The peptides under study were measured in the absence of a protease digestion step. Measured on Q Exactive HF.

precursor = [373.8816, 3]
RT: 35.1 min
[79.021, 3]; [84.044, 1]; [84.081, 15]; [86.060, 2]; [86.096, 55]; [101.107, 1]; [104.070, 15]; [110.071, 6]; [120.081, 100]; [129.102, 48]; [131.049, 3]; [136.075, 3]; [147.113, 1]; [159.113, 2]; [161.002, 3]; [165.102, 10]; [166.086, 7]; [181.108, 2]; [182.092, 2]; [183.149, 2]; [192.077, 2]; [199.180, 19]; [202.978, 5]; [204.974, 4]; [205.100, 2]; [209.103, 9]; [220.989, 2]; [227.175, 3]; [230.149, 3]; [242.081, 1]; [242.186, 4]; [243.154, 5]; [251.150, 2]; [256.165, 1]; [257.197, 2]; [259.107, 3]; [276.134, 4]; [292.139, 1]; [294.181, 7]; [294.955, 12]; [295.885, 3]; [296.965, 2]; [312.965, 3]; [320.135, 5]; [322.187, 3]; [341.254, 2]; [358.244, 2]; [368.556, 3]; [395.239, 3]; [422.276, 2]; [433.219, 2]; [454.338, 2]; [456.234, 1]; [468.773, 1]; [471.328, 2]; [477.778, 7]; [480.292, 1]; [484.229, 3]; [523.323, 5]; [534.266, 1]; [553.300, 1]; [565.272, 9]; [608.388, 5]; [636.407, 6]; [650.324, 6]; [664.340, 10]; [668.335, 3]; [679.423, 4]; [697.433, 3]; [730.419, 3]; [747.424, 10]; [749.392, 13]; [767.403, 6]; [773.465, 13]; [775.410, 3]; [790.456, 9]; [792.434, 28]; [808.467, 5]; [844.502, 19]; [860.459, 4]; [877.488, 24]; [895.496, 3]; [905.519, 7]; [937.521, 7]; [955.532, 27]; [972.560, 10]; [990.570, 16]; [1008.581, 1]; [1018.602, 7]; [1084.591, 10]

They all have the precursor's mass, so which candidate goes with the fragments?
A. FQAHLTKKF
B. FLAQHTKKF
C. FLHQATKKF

Candidate A. The counts of b and y ions that match are 11 for A, 6 for B and 6 for C.

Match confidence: 99%
Matched peaks: y1 166.09, y2 294.18, y3 422.28, y4 523.32, y5 636.41, y6 773.47, y7 844.50, y8 972.56, b2 276.13, b4 484.23, b8^2 477.78, y8-NH3 955.53, b2-NH3 259.11, b8-NH3 937.52, b8-H2O^2 468.77, a4 456.23, int AH-CO 181.11, int AH 209.10, int TK 230.15, int HL 251.15, int KK 257.20, int AHL 322.19, int TKK 358.24, int LTKK 471.33, int HLTK 480.29, immonium Q-NH3 84.04, immonium K-NH3 84.08, immonium L/I 86.10, immonium K 101.11, immonium H 110.07, immonium F 120.08